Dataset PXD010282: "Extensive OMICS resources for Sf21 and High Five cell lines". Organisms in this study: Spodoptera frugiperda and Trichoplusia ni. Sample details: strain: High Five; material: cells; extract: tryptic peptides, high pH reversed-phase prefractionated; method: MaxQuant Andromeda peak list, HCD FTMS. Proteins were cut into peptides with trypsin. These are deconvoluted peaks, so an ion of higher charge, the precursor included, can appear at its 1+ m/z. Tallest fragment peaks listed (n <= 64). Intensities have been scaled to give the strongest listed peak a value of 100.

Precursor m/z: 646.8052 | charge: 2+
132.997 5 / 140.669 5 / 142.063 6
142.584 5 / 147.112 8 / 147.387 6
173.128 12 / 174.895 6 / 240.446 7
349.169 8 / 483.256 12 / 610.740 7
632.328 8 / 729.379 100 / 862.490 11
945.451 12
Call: SLM[+15.9949]SEPPSVSDK (probable, 90%)
Modified residues: oxidation on M3 | Elemental formula: C53H89N13O22S | Calculated monoisotopic mass: 1291.5966 Da | Intensity explained: 68% | Cleavages seen: 5 of 11 | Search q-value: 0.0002 | Precursor neutral mass: 1291.596 Da
Assignments: y1 at 147.112 | a2 at 173.128 | y3 at 349.169 | y6 at 632.328 | y7 at 729.379 | y9 at 945.451